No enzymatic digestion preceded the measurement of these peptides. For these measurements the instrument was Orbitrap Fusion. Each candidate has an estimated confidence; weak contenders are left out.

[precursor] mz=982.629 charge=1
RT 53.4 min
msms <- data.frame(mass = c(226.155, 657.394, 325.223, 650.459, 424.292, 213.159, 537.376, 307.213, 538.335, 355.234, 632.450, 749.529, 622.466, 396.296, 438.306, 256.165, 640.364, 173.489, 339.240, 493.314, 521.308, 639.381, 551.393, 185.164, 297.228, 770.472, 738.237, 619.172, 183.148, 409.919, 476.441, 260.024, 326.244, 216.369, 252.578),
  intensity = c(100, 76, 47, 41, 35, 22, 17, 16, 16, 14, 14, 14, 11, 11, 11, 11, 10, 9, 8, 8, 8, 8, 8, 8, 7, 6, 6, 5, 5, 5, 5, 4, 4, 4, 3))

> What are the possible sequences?
VLLPKVVNT
Confidence: almost certain
Alternatives: n/a

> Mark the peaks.
a2 185.16, b2 213.16, internal-PKV 325.22, b3 326.24, internal-LPK 339.24, internal-PKVV 424.29, internal-LPKV 438.31, internal-PKVVN 538.34, b5 551.39, a6 622.47, b6-H2O 632.45, y6-H2O 639.38, y6-NH3 640.36, b6 650.46, y6 657.39, b7 749.53, y7 770.47

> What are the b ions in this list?
b2, b3, b5, b6 and b7.

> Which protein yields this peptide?
Endoplasmic reticulum membrane protein complex subunit 7 (EMC7, Q9NPA0), residues 177 to 185.

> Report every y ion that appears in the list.
y6 and y7.